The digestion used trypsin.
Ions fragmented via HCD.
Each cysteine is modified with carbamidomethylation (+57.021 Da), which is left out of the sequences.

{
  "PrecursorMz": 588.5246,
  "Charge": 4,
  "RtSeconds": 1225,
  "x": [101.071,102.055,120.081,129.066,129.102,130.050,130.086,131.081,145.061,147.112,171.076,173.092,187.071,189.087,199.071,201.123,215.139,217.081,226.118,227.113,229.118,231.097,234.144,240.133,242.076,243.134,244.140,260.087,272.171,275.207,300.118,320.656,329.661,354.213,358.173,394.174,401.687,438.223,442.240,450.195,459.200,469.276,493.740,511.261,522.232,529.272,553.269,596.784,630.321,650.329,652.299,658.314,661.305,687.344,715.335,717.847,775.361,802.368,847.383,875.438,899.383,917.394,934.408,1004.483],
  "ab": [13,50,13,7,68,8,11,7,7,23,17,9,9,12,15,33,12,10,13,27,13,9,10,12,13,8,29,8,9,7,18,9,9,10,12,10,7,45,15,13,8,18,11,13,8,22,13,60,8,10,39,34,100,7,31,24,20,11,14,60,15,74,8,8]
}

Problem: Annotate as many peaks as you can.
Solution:
mz,ion
147.112,y1+ +K
234.144,y2+ +S
394.174,y3+ +C
522.232,y4+ +Q
650.329,y5+ +K
875.438,y7+ +PQ
438.223,y7++
1004.483,y8+ +E
553.269,y9++ +T
596.784,y10++ +S
661.305,y11++ +E
717.847,y12++ +I
775.361,y13++ +D
847.383,y15++ +GS
244.140,b2+ +SR
442.240,b4+ +PT
529.272,b5+ +S
658.314,b6+ +E
329.661,b6++
715.335,b7+ +G
358.173,b7++
802.368,b8+ +S
401.687,b8++
917.394,b9+ +D
459.200,b9++
129.102,y1-H2O+
130.086,y1-NH3+
493.740,y8-H2O++
652.299,y11-H2O++
227.113,b2-NH3+
511.261,b5-H2O+
320.656,b6-H2O++
899.383,b9-H2O+
450.195,b9-H2O++
630.321,a6+
687.344,a7+
145.061,int(GS)
171.076,int(TS-H2O)
187.071,int(EG)
189.087,int(TS)
199.071,int(SE-H2O)
201.123,int(DI-CO)
215.139,int(IE-CO)
217.081,int(SE)
226.118,int(PQ)
229.118,int(DI)
231.097,int(TE)
242.076,int(GSD-H2O)
243.134,int(IE)
260.087,int(GSD)
354.213,int(PQK)
101.071,imm. Q
102.055,imm. E

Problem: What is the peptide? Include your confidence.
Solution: SRPTSEGSDIESTEPQKQCSK (firm)

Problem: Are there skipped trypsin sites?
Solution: n = 1; after K17.